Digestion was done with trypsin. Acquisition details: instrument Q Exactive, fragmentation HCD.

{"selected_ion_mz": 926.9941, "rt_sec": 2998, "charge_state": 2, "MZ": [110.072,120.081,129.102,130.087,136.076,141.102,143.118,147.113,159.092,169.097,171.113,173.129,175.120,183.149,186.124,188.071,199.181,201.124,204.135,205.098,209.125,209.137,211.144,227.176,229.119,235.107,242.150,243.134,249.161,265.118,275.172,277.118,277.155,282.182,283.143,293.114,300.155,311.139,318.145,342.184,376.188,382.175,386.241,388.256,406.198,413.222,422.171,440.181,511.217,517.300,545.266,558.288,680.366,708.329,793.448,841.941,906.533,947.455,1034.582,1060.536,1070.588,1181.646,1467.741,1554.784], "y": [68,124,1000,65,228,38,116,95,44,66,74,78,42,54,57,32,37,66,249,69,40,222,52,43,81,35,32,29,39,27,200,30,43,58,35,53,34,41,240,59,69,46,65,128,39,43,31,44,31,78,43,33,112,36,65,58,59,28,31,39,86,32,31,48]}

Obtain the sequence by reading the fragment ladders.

The precursor ion at m/z 926.9941 carries charge 2+, so its neutral mass is 1851.974 Da.

Starting from water plus a proton (19.018), the y series reads from the C-terminus:
y1 147.113: +128.095 = K
y2 204.135: +57.022 = G
y3 275.172: +71.037 = A
y4 388.256: +113.084 = L/I
y5 517.300: +129.044 = E
y6 680.366: +163.066 = Y
y7 793.448: +113.082 = L/I
y8 906.533: +113.085 = L/I
y9 1034.582: +128.049 = Q
y10 1181.646: +147.064 = F
y? 1467.741: +286.095 = residues not identified by this step
y? 1554.784: +87.043 = S
Delta (MH+ - last y): 298.20 = residues not identified by this step

b-ion series, N-terminus onward, starting at 1.007 (a proton):
b2 171.113: +170.106 = tentatively A + V, or G + L/I, order unknown
b4 386.241: +215.128 = tentatively K + S, order unknown
b6 558.288: +172.047 = tentatively D + G, order unknown
b? 947.455: +389.167 = residues not identified by this step
b? 1060.536: +113.081 = L/I

Joining the ladders at b 171.113 and y 1554.784: 128.09 = K
Joining the ladders at b 558.288 and y 1181.646: 114.05 = N

That gives [170.106 Da]KS[172.047 Da]NFQLLYELAGK; these steps do not settle the rest. Read L as L or I.

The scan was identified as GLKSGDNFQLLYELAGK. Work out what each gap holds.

GL weighs 170.106, for the gap of 170.106.
GD weighs 172.048, for the gap of 172.047.
Whole peptide: calculated 1851.973 Da, measured 1851.974.

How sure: high
Peak assignments: 147.113 = y1, 204.135 = y2, 275.172 = y3, 388.256 = y4, 517.300 = y5, 680.366 = y6, 793.448 = y7, 906.533 = y8, 1034.582 = y9, 1181.646 = y10, 1467.741 = y13, 1554.784 = y14, 841.941 = y15++, 171.113 = b2, 386.241 = b4, 558.288 = b6, 947.455 = b9, 1060.536 = b10, 129.102 = y1-H2O, 130.087 = y1-NH3, 186.124 = y2-H2O, 282.182 = b3-NH3, 143.118 = a2, 242.150 = int(LAG), 406.198 = int(LYE), 120.081 = F immonium, 136.076 = Y immonium